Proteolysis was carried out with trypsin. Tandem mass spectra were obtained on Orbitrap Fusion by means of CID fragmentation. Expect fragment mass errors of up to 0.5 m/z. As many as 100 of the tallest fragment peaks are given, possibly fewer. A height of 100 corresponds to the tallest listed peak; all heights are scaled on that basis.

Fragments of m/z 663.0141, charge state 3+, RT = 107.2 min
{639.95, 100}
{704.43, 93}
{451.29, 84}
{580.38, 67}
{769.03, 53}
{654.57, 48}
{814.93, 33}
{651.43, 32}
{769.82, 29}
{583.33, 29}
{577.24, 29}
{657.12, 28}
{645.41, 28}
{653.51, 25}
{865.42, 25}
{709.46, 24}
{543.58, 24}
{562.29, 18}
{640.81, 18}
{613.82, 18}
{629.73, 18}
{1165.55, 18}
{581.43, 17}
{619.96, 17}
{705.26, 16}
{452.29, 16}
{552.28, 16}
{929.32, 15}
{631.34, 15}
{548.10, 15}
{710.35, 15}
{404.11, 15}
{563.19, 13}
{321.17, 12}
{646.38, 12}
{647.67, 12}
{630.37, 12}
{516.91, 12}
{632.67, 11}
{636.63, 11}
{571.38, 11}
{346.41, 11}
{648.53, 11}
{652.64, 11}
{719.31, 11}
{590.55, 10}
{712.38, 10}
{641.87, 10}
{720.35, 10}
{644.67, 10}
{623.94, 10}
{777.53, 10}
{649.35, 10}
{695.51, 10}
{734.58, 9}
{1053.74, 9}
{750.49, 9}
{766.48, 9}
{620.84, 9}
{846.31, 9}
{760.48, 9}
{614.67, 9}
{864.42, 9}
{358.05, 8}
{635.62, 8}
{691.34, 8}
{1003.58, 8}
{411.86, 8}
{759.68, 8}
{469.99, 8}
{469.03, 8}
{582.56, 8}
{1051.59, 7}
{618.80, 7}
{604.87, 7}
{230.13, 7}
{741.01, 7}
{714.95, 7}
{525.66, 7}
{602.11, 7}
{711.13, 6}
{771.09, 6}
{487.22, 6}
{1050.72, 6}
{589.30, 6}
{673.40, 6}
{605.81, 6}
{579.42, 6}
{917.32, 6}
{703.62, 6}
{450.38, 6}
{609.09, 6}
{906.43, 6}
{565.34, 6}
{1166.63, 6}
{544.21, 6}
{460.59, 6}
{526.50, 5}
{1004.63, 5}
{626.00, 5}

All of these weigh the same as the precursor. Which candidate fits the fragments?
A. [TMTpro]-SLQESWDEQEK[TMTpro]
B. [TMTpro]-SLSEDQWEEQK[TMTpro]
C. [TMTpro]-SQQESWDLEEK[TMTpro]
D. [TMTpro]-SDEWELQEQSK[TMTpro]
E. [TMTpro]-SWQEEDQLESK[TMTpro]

C, which is [TMTpro]-SQQESWDLEEK[TMTpro].

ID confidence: almost certain, 99%
Ions assigned:
451.29 y1
452.29 y1 M+1
562.29 y6^2 or y2-H2O
580.38 y2
581.43 y2 M+1
583.33 b7^2
630.37 b3-H2O
639.95 b8^2
657.12 precursor-H2O^3
695.51 b9-H2O^2
704.43 b9^2
709.46 y3
734.58 y9^2
769.03 b10^2
777.53 b4
864.42 b5
1050.72 b6
1165.55 b7
1166.63 b7 M+1